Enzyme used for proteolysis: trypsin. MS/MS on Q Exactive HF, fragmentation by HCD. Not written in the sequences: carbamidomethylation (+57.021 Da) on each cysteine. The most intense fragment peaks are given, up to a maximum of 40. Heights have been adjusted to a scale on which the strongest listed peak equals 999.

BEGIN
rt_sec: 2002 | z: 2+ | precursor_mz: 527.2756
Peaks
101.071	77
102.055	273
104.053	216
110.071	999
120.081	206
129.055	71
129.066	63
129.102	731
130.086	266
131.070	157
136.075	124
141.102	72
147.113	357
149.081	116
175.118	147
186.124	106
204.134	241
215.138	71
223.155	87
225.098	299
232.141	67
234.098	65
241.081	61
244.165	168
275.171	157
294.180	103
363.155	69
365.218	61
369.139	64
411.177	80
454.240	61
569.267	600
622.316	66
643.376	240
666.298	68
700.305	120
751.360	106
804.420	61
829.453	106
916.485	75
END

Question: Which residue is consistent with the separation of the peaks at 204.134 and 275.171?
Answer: The residue matching the gap of 71.037 is alanine (A), residue mass 71.037.

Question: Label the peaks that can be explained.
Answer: y1 +K at 147.113; y2 +G at 204.134; y3 +A at 275.171; y7 at 643.376; y8 +W at 829.453; y9 +S at 916.485; b2 +HS at 225.098; b3 +W at 411.177; b6 +PSA at 666.298; y1-H2O at 129.102; y1-NH3 at 130.086; y2-H2O at 186.124; internal-AG-CO at 101.071; internal-AG at 129.066; imm. H at 110.071

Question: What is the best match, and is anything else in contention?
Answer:
- HSWPSALAGK | confident
Probably co-isolated: RPAEDMEEEQAFK (3+, m/z 527.24): y2 at 294.180; y3 at 365.218; b4 at 454.240; b5 at 569.267; y5 at 622.316; b6 at 700.305; y6 at 751.360